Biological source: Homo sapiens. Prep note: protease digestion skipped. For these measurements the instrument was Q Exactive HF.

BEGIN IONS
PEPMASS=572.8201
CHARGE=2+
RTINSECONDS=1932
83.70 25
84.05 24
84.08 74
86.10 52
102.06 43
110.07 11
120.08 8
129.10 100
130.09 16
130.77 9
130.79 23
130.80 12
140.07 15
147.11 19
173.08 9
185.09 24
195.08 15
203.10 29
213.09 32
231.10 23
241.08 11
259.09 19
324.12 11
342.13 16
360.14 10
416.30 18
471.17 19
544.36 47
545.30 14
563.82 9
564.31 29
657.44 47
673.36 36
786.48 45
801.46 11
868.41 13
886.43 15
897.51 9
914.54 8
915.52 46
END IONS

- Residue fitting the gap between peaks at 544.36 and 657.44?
  The spacing comes out at 113.08. That corresponds to leucine or isoleucine (L/I), residue mass 113.08.

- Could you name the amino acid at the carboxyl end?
  K, that is, lysine.

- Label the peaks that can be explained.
  147.11: y1, 416.30: y3, 544.36: y4, 657.44: y5, 786.48: y6, 914.54: y7, 231.10: b2, 129.10: y1-H2O, 130.09: y1-NH3, 897.51: y7-NH3, 213.09: b2-H2O, 342.13: b3-NH3, 471.17: b4-NH3, 868.41: b7-NH3, 203.10: a2, 563.82: parent-H2O^2, 564.31: parent-NH3^2, 84.05: immonium E-H2O, 84.08: immonium K-NH3, 86.10: immonium L/I, 102.06: immonium E

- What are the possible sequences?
  TEQEIQRLK (prob. 0.99)

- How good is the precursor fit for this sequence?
  The mass error is +0.8 ppm, as the calculated m/z is 572.8197.

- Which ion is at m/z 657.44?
  m/z 657.44 is y5: the last 5 residues (IQRLK), charge 1+.

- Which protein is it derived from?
  Periplakin (PPL, O60437), residues 1512 to 1520.

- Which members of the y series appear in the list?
  y1, y3, y4, y5, y6 and y7.